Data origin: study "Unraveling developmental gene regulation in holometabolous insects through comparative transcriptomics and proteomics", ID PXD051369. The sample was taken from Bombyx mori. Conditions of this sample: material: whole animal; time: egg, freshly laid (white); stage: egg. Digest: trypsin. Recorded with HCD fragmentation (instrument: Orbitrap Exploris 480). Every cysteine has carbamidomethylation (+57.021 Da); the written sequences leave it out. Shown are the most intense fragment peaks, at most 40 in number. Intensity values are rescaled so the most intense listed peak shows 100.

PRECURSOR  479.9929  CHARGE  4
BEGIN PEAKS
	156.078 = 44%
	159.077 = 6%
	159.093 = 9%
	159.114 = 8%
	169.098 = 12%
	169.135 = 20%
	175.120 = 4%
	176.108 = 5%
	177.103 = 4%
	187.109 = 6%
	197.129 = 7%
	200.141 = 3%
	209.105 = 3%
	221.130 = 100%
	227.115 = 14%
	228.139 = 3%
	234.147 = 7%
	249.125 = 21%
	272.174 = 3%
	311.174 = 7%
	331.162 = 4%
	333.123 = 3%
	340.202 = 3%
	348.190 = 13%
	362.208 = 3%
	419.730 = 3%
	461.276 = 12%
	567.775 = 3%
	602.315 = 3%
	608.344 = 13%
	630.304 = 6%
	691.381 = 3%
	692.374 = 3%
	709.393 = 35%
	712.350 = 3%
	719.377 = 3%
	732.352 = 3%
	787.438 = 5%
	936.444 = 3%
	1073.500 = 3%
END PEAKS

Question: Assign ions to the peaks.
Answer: 156.078 y(1), 227.115 y(2), 340.202 y(3), 712.350 y(6), 936.444 y(8), 1073.500 y(9), 732.352 y(12) 2+, 187.109 b(2), 209.105 y(2)-H2O, 169.098 b(2)-H2O, 159.114 a(2), 311.174 PVN internal, 159.093 Imm-W

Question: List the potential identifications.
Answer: VSAPVNLYHSHDAWLAH (confidence 99%)

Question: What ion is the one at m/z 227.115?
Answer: Ion: y(2). m/z: 227.115. Corresponds to the last 2 residues (AH), charge 1+.

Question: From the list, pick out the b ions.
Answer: b2.

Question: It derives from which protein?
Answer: Egg-specific protein (693022, Q17219), residues 490 to 506.